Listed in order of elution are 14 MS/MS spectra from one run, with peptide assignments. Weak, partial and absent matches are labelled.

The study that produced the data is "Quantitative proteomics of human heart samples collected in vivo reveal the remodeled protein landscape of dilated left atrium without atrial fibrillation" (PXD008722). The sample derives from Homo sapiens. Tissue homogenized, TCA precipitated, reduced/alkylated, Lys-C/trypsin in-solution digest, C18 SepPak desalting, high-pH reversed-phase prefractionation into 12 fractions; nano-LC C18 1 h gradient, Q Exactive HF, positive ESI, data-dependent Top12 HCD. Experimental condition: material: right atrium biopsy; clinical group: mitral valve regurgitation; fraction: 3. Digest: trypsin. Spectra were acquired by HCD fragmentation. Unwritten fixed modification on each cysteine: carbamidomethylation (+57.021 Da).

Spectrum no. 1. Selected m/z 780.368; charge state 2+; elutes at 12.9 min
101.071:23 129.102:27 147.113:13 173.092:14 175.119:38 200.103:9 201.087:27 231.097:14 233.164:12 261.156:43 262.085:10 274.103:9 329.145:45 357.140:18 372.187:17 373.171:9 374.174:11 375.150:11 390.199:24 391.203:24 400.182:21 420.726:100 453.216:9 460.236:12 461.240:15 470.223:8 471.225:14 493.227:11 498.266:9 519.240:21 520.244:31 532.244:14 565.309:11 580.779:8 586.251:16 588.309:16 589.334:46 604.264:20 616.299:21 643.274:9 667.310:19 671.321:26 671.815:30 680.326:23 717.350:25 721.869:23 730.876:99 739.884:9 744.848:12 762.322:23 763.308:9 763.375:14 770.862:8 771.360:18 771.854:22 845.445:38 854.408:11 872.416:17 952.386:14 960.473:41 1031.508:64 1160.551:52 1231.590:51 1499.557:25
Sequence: AEQAEADKK(fo)AAEDR
Certainty: 0.80
Competing matches: -
Interpreted peaks: 175.12 is y1+; 717.35 is y6+; 845.45 is y7+; 960.47 is y8+; 1031.51 is y9+; 1160.55 is y10+; 580.78 is y10++; 1231.59 is y11+; 616.30 is y11++; 680.33 is y12++; 744.85 is y13++; 201.09 is b2+; 329.15 is b3+; 400.18 is b4+; 671.32 is y12-H2O++; 671.82 is y12-NH3++; 173.09 is a2+; 372.19 is a4+; 771.36 is prec-H2O++; 771.85 is prec-NH3++; 101.07 is imm(Q)

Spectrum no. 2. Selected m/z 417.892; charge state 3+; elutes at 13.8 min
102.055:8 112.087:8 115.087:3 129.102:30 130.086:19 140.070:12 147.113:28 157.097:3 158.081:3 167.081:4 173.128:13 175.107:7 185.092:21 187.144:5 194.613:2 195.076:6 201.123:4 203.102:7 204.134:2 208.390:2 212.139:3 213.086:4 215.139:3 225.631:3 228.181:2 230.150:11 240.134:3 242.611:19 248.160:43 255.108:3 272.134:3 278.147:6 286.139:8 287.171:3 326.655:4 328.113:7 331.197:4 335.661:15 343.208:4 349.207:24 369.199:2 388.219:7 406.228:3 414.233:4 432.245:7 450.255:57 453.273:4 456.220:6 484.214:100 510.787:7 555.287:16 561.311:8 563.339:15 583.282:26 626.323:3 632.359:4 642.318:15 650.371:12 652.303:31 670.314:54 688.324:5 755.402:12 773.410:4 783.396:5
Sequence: ETDRVSITTTK isolated at M+1
Certainty: 0.99
Competing matches: -
Bonds covered: 9 of 10
Interpreted peaks: 147.11 is y1+; 248.16 is y2+; 349.21 is y3+; 175.11 is y3++; 450.26 is y4+; 225.63 is y4++; 563.34 is y5+; 650.37 is y6+; 453.27 is y8++; 510.79 is y9++; 561.31 is y10++; 688.32 is b6+; 129.10 is y1-H2O+; 130.09 is y1-NH3+; 230.15 is y2-H2O+; 331.20 is y3-H2O+; 432.25 is y4-H2O+; 632.36 is y6-H2O+; 213.09 is b2-H2O+; 328.11 is b3-H2O+; 484.21 is b4-H2O+; 242.61 is b4-H2O++; 583.28 is b5-H2O+; 670.31 is b6-H2O+; 335.66 is b6-H2O++; 783.40 is b7-H2O+; 102.06 is a1+; 203.10 is a2+; 173.13 is int SI-CO; 187.14 is int IT-CO; 201.12 is int SI; 215.14 is int IT; 272.13 is int DR; 343.21 is int RVS; 112.09 is imm(R-NH3)

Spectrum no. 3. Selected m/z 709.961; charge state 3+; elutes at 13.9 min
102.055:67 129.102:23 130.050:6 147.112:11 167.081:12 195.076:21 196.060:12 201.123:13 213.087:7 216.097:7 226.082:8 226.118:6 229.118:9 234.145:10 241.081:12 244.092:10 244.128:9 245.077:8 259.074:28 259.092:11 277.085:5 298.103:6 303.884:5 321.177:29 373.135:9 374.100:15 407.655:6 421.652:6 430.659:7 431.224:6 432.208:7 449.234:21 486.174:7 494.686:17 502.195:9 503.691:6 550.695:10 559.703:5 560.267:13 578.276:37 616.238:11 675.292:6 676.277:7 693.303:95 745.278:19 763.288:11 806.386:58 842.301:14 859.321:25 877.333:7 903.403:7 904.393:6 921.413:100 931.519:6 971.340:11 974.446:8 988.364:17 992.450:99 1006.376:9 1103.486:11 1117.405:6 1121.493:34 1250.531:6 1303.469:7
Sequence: EM(ox)DKNENEEADLDEQSSK isolated at M+1
Certainty: 0.99
Competing matches: -
Bonds covered: 13 of 17
Interpreted peaks: 147.11 is y1+; 234.15 is y2+; 321.18 is y3+; 449.23 is y4+; 578.28 is y5+; 693.30 is y6+; 806.39 is y7+; 921.41 is y8+; 992.45 is y9+; 1121.49 is y10+; 1250.53 is y11+; 277.09 is b2+; 763.29 is b6+; 877.33 is b7+; 1006.38 is b8+; 503.69 is b8++; 129.10 is y1-H2O+; 431.22 is y4-H2O+; 432.21 is y4-NH3+; 560.27 is y5-H2O+; 675.29 is y6-H2O+; 676.28 is y6-NH3+; 903.40 is y8-H2O+; 904.39 is y8-NH3+; 974.45 is y9-H2O+; 1103.49 is y10-H2O+; 213.09 is b2-CH4SO+; 259.07 is b2-H2O+; 374.10 is b3-H2O+; 502.20 is b4-H2O+; 616.24 is b5-H2O+; 745.28 is b6-H2O+; 859.32 is b7-H2O+; 430.66 is b7-NH3++; 988.36 is b8-H2O+; 494.69 is b8-H2O++; 1117.41 is b9-H2O+; 559.70 is b9-NH3++; 1303.47 is b11-H2O+; 102.06 is a1+; 201.12 is int DL-CO; 216.10 is int QS; 226.08 is int NE-H2O; 229.12 is int DL; 241.08 is int EE-H2O; 244.09 is int NE; 244.13 is int DK; 245.08 is int DE; 259.09 is int EE; 373.14 is int ENE

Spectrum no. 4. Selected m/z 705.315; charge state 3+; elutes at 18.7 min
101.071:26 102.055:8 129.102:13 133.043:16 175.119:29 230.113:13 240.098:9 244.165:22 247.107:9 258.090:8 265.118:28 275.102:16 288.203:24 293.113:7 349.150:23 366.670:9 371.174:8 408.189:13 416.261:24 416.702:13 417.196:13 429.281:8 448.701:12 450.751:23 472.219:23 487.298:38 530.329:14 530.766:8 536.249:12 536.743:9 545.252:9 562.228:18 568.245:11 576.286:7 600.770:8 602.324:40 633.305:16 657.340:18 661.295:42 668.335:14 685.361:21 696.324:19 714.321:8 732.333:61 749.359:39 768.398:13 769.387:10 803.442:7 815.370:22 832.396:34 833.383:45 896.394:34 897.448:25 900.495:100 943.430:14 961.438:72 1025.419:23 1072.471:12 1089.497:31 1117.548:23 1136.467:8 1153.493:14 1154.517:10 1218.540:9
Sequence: EREM(ox)VATQQEMM(diox)DAQLR
Certainty: 0.50
Competing matches: EREM(ox)VATQQEM(diox)MDAQLR (0.35)
Positional isomers that this scan does not fully resolve.
Interpreted peaks, assuming the first: 175.12 is y1+; 288.20 is y2+; 416.26 is y3+; 487.30 is y4+; 602.32 is y5+; 896.39 is y7+; 448.70 is y7++; 1153.49 is y9+; 562.23 is b4+; 661.30 is b5+; 732.33 is b6+; 366.67 is b6++; 833.38 is b7+; 417.20 is b7++; 961.44 is b8+; 1089.50 is b9+; 545.25 is b9++; 1218.54 is b10+; 1136.47 is y9-NH3+; 568.25 is y9-H2O++; 668.34 is b6-CH4SO+; 714.32 is b6-H2O+; 769.39 is b7-CH4SO+; 815.37 is b7-H2O+; 408.19 is b7-H2O++; 943.43 is b8-H2O+; 472.22 is b8-H2O++; 1072.47 is b9-NH3+; 536.25 is b9-H2O++; 536.74 is b9-NH3++; 600.77 is b10-H2O++; 102.06 is a1+; 633.31 is a5+; 230.11 is int TQ; 101.07 is imm(Q)

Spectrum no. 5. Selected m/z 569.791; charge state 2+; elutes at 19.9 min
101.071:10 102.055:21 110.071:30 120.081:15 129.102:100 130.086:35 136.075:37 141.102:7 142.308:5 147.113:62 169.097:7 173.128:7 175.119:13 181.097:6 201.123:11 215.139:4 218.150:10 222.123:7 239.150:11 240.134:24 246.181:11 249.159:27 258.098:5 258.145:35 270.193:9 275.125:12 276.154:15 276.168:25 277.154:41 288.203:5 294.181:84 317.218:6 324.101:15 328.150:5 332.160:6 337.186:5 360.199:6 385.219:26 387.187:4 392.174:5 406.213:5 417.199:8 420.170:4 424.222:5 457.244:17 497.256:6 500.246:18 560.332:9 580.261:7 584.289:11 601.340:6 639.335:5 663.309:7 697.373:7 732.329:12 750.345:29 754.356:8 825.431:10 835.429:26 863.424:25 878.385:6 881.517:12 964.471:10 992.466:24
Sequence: RLN(deam)DYSIEK
Certainty: 0.99
Competing matches: -
Bonds covered: 7 of 8
Interpreted peaks: 147.11 is y1+; 276.15 is y2+; 639.34 is y5+; 754.36 is y6+; 270.19 is b2+; 385.22 is b3+; 500.25 is b4+; 663.31 is b5+; 332.16 is b5++; 750.35 is b6+; 863.42 is b7+; 992.47 is b8+; 129.10 is y1-H2O+; 130.09 is y1-NH3+; 258.15 is y2-H2O+; 732.33 is b6-H2O+; 835.43 is a7+; 964.47 is a8+; 102.06 is imm(E); 136.08 is imm(Y)

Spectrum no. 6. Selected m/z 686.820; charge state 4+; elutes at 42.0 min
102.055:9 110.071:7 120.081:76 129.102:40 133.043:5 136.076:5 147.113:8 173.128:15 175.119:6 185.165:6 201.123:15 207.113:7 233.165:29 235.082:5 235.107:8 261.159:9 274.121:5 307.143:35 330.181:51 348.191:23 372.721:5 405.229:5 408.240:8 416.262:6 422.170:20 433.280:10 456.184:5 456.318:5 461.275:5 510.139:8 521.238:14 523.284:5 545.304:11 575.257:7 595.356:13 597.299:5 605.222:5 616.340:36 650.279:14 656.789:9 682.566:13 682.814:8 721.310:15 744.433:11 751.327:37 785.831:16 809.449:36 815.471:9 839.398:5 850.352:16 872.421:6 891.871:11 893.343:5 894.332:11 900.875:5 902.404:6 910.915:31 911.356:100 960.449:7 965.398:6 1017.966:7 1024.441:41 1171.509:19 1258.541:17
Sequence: HD(-h2o)CDLLREQYEEETEAKAELQR
Certainty: 0.75
Competing matches: HDCD(-h2o)LLREQYEEETEAKAELQR (0.10)
Positional isomers that this scan does not fully resolve.
Interpreted peaks, assuming the first: 175.12 is y1+; 416.26 is y3+; 545.30 is y4+; 616.34 is y5+; 744.43 is y6+; 372.72 is y6++; 815.47 is y7+; 408.24 is y7++; 523.28 is y9++; 235.08 is b2+; 510.14 is b4+; 575.26 is b9++; 656.79 is b10++; 721.31 is b11++; 785.83 is b12++; 850.35 is b13++; 900.88 is b14++; 965.40 is b15++; 891.87 is b14-H2O++; 682.57 is prec-NH3++++; 102.06 is imm(E); 110.07 is imm(H); 133.04 is imm(C(cam)); 136.08 is imm(Y); 682.81 is prec-NH3++++ M+1

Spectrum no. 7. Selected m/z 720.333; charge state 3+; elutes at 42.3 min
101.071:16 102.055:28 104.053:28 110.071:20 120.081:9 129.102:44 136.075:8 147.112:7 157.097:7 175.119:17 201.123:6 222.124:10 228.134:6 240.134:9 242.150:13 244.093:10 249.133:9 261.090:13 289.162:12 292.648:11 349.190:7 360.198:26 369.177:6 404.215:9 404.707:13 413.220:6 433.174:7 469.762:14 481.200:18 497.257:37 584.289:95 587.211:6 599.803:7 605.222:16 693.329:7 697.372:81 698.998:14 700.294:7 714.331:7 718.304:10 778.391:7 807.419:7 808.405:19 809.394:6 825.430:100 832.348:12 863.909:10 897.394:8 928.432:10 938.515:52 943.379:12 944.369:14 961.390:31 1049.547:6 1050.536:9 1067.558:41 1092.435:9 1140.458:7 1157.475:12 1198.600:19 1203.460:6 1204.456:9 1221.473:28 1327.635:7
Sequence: (fo)-KM(ox)EGDLNEMEIQLSHANR
Certainty: 0.90
Competing matches: -
Bonds covered: 16 of 17
Interpreted peaks: 175.12 is y1+; 289.16 is y2+; 360.20 is y3+; 497.26 is y4+; 249.13 is y4++; 584.29 is y5+; 292.65 is y5++; 697.37 is y6+; 349.19 is y6++; 825.43 is y7+; 413.22 is y7++; 938.52 is y8+; 469.76 is y8++; 1067.56 is y9+; 1198.60 is y10+; 599.80 is y10++; 1327.64 is y11+; 863.91 is y15++; 928.43 is y16++; 157.10 is b1+; 433.17 is b3+; 605.22 is b5+; 718.30 is b6+; 832.35 is b7+; 961.39 is b8+; 481.20 is b8++; 1092.44 is b9+; 1221.47 is b10+; 807.42 is y7-H2O+; 808.41 is y7-NH3+; 404.22 is y7-H2O++; 404.71 is y7-NH3++; 1049.55 is y9-H2O+; 1050.54 is y9-NH3+; 240.13 is b2-CH4SO+; 369.18 is b3-CH4SO+; 587.21 is b5-H2O+; 700.29 is b6-H2O+; 897.39 is b8-CH4SO+; 943.38 is b8-H2O+; 944.37 is b8-NH3+; 1157.48 is b10-CH4SO+; 1203.46 is b10-H2O+; 1204.46 is b10-NH3+; 129.10 is a1+; 699.00 is prec-CH4SO+++; 714.33 is prec-H2O+++; 201.12 is int LS; 228.13 is int LN; 242.15 is int IQ; 244.09 is int NE; 261.09 is int EM; 101.07 is imm(Q); 102.06 is imm(E); 104.05 is imm(M); 110.07 is imm(H)

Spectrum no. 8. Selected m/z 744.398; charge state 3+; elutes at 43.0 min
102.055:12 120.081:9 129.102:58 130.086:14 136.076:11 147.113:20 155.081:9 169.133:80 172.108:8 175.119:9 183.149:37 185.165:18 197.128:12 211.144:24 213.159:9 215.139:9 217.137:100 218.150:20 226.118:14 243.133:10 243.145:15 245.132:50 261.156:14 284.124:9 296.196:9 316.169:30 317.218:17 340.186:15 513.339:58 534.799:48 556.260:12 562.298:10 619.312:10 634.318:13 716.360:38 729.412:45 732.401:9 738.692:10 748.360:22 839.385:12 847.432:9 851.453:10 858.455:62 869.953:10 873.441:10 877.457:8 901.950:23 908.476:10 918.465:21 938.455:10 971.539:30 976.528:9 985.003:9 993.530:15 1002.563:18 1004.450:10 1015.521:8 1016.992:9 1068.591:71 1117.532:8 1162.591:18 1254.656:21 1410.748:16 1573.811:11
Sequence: IMAVNKYGVGEPLESEPVVAK isolated at M+1
Certainty: 0.99
Competing matches: -
Bonds covered: 16 of 20
Interpreted peaks: 147.11 is y1+; 218.15 is y2+; 317.22 is y3+; 513.34 is y5+; 729.41 is y7+; 858.46 is y8+; 971.54 is y9+; 1068.59 is y10+; 534.80 is y10++; 1254.66 is y12+; 1410.75 is y14+; 1573.81 is y15+; 851.45 is y16++; 908.48 is y17++; 993.53 is y19++; 245.13 is b2+; 316.17 is b3+; 877.46 is b8+; 976.53 is b9+; 1162.59 is b11+; 129.10 is y1-H2O+; 130.09 is y1-NH3+; 619.31 is y12-NH3++; 217.14 is a2+; 169.13 is int PV-CO; 183.15 is int PL-CO; 197.13 is int PV; 211.14 is int PL; 215.14 is int LE-CO; 243.13 is int LE; 243.15 is int NK; 284.12 is int GEP; 296.20 is int PVV; 340.19 is int EPL; 556.26 is int PLESE; 102.06 is imm(E); 136.08 is imm(Y)

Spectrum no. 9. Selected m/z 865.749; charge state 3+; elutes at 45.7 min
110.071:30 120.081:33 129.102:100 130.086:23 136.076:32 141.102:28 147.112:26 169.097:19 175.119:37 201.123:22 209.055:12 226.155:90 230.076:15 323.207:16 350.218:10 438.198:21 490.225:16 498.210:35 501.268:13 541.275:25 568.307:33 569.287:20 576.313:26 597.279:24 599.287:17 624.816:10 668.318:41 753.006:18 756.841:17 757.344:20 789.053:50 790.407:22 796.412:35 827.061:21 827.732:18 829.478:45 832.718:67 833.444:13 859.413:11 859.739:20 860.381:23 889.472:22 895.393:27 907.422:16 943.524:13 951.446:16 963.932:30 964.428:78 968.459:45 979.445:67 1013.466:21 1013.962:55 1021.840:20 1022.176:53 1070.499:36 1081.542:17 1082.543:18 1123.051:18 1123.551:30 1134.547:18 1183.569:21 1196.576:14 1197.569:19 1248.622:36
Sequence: DNPKIVHAFDMEDLGDKAVYCR isolated at M+2
Certainty: 0.99
Competing matches: -
Bonds covered: 13 of 21
Interpreted peaks: 175.12 is y1+; 498.21 is y3+; 597.28 is y4+; 668.32 is y5+; 796.41 is y6+; 968.46 is y8+; 1081.54 is y9+; 541.28 is y9++; 1196.58 is y10+; 895.39 is y15++; 963.93 is y16++; 1013.47 is y17++; 230.08 is b2+; 568.31 is b5+; 569.29 is b10++; 756.84 is b13++; 438.20 is b4-NH3+; 350.22 is int IVH; 110.07 is imm(H); 120.08 is imm(F); 136.08 is imm(Y); 757.34 is b13++ M+1; 964.43 is y16++ M+1; 1013.96 is y17++ M+1; 1082.54 is y9+ M+1; 1197.57 is y10+ M+1

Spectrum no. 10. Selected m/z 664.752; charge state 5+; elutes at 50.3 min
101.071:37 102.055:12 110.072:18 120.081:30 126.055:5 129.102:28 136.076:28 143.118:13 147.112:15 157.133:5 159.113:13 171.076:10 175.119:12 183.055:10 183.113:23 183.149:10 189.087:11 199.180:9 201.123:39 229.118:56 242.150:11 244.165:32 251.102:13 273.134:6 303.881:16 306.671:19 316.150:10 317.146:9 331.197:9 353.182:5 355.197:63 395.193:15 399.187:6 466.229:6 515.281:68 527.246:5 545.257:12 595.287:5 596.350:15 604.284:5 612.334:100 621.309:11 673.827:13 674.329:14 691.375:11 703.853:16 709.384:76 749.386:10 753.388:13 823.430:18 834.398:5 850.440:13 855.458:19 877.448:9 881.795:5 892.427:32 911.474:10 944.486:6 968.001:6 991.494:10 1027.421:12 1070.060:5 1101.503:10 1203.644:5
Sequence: LDSTQLQQLHNQVLLEQHQLQNPPPSSPK isolated at M+2
Certainty: 0.90
Competing matches: -
Bonds covered: 13 of 28
Interpreted peaks: 147.11 is y1+; 244.17 is y2+; 331.20 is y3+; 515.28 is y5+; 612.33 is y6+; 306.67 is y6++; 709.38 is y7+; 355.20 is y7++; 823.43 is y8+; 850.44 is y15++; 229.12 is b2+; 316.15 is b3+; 545.26 is b5+; 703.85 is b12++; 753.39 is b13++; 129.10 is y1-H2O+; 691.38 is y7-H2O+; 399.19 is b4-H2O+; 527.25 is b5-H2O+; 201.12 is a2+; 171.08 is int ST-H2O; 189.09 is int ST; 242.15 is int QL; 317.15 is int STQ; 466.23 is int PPPSS; 101.07 is imm(Q); 102.06 is imm(E); 110.07 is imm(H)

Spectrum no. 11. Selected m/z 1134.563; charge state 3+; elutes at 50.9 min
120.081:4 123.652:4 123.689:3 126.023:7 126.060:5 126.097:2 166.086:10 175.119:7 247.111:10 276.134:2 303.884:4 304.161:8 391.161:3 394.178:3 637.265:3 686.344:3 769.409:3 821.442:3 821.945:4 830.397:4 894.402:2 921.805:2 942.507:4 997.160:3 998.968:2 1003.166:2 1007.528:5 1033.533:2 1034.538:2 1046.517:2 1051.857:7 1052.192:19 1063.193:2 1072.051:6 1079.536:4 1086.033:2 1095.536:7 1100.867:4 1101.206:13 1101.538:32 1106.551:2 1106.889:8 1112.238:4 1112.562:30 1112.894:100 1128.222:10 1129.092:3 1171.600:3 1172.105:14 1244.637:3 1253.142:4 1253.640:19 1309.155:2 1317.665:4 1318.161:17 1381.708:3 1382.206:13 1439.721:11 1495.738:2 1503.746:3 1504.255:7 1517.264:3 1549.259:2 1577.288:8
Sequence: VM(ox)FQDKEYSIEEIEAGRIPNPHLGPVEER isolated at M+3
Certainty: 0.85
Competing matches: -
Bonds covered: 13 of 28
Interpreted peaks: 175.12 is y1+; 304.16 is y2+; 686.34 is y6+; 1033.53 is y9+; 1244.64 is y11+; 821.44 is y15++; 942.51 is y17++; 1171.60 is y21++; 1253.14 is y22++; 1317.67 is y23++; 1381.71 is y24++; 247.11 is b2+; 394.18 is b3+; 637.27 is b5+; 894.40 is b7+; 1309.16 is y23-NH3++; 120.08 is imm(F); 821.95 is y15++ M+1; 1034.54 is y9+ M+1; 1172.11 is y21++ M+1; 1253.64 is y22++ M+1; 1318.16 is y23++ M+1; 1382.21 is y24++ M+1

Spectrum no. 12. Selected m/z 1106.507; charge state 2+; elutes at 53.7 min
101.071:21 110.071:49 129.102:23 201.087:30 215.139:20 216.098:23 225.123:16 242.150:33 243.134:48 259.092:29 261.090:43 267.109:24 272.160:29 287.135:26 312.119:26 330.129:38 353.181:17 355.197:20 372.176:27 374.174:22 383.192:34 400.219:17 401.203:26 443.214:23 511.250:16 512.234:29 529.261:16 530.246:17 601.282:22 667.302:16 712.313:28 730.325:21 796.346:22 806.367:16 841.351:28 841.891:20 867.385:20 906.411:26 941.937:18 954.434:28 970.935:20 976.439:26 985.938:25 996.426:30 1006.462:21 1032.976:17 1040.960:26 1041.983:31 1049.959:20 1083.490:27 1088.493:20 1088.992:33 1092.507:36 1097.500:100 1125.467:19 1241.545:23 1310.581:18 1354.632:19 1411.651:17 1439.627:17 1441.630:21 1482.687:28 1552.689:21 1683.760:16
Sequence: not identified

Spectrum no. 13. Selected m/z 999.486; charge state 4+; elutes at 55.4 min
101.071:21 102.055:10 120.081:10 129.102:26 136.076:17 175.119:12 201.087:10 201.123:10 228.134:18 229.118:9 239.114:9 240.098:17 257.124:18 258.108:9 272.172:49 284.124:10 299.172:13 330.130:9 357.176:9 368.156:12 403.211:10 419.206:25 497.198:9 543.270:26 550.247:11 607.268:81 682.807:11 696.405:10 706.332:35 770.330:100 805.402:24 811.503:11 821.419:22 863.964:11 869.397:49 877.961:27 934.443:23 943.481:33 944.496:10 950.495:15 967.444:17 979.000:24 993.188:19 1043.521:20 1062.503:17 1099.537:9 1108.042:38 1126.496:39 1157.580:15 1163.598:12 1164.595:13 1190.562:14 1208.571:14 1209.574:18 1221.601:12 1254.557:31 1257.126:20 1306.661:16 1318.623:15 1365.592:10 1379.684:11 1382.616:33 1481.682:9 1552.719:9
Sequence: LKDINKVAEDLESEGLMAEEVQAVQQQEVYGM(ox)MPR isolated at M+1
Certainty: 0.60
Competing matches: LKDINKVAEDLESEGLMAEEVQAVQQQEVYGMM(ox)PR isolated at M+1 (0.35)
Positional isomers that this scan does not fully resolve.
Interpreted peaks, assuming the first: 175.12 is y1+; 272.17 is y2+; 403.21 is y3+; 550.25 is y4+; 607.27 is y5+; 770.33 is y6+; 869.40 is y7+; 1126.50 is y9+; 1254.56 is y10+; 1382.62 is y11+; 1481.68 is y12+; 1552.72 is y13+; 811.50 is b7+; 821.42 is b15++; 877.96 is b16++; 943.48 is b17++; 979.00 is b18++; 1043.52 is b19++; 1108.04 is b20++; 1157.58 is b21++; 1221.60 is b22++; 1257.13 is b23++; 1306.66 is b24++; 543.27 is y5-CH4SO+; 706.33 is y6-CH4SO+; 805.40 is y7-CH4SO+; 934.44 is y8-CH4SO+; 1062.50 is y9-CH4SO+; 1190.56 is y10-CH4SO+; 1318.62 is y11-CH4SO+; 1365.59 is y11-NH3+; 682.81 is y11-H2O++; 1099.54 is b20-NH3++; 201.09 is int AE; 201.12 is int DI-CO; 228.13 is int IN; 229.12 is int DI; 240.10 is int QE-H2O; 257.12 is int QQ; 258.11 is int QE; 299.17 is int VQA; 330.13 is int AEE; 357.18 is int EVQ; 101.07 is imm(Q); 102.06 is imm(E); 136.08 is imm(Y)

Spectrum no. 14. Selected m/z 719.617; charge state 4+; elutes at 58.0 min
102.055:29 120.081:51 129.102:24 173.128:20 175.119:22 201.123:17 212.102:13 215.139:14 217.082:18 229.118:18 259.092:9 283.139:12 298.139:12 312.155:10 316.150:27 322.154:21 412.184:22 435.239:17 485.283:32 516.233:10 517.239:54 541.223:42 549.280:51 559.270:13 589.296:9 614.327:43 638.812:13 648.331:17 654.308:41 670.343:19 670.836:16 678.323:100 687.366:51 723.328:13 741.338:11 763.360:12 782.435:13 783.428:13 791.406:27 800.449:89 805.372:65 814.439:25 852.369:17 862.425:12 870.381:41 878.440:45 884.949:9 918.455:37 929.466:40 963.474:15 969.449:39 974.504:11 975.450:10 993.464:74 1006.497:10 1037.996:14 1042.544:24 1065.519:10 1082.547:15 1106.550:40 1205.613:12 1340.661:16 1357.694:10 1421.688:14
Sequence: LKTTENIPGGAEEISEVLDSLENLM(ox)R isolated at M+1
Certainty: 0.99
Competing matches: -
Bonds covered: 14 of 25
Interpreted peaks: 175.12 is y1+; 322.15 is y2+; 435.24 is y3+; 549.28 is y4+; 678.32 is y5+; 791.41 is y6+; 878.44 is y7+; 993.46 is y8+; 1106.55 is y9+; 1205.61 is y10+; 1421.69 is y12+; 1038.00 is y19++; 687.37 is b6+; 800.45 is b7+; 1340.66 is b13+; 670.84 is b13++; 884.95 is b17++; 485.28 is y4-CH4SO+; 614.33 is y5-CH4SO+; 814.44 is y7-CH4SO+; 929.47 is y8-CH4SO+; 975.45 is y8-H2O+; 1042.54 is y9-CH4SO+; 1357.69 is y12-CH4SO+; 670.34 is b6-NH3+; 782.44 is b7-H2O+; 783.43 is b7-NH3+; 173.13 is int IS-CO; 201.12 is int IS; 212.10 is int PGG; 217.08 is int SE; 229.12 is int EV; 259.09 is int EE; 283.14 is int PGGA; 298.14 is int SEV-H2O; 316.15 is int SEV; 412.18 is int PGGAE; 541.22 is int PGGAEE; 102.06 is imm(E)